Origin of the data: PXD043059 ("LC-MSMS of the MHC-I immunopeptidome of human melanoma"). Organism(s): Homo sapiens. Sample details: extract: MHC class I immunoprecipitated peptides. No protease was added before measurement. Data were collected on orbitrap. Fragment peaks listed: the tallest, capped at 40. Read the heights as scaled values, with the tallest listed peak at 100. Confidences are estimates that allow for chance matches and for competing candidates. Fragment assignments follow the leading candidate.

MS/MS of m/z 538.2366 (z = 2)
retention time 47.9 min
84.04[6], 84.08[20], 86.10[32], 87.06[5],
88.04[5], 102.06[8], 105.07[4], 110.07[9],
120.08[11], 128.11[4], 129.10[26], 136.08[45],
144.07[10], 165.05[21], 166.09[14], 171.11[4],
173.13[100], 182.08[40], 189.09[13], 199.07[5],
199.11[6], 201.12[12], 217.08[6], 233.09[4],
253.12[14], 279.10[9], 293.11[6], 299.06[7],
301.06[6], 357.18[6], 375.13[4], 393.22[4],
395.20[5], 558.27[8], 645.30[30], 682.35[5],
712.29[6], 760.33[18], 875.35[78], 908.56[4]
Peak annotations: [(182.08, "y1 +Y"), (395.20, "y3 +GR"), (558.27, "y4 +Y"), (645.30, "y5 +S"), (760.33, "y6 +D"), (875.35, "y7 +D"), (201.12, "b2 +SI"), (173.13, "a2"), (86.10, "immonium L/I"), (88.04, "immonium D"), (136.08, "immonium Y")]
Potential peptides: {"SIDDSYGRY": "very strong"}
Chemical formula: C46H66N12O18 | Calculated mass: 1074.4618 Da | Mass error: -2.9 ppm | Explained intensity: 60% | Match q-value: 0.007 | Observed mass: 1074.459 Da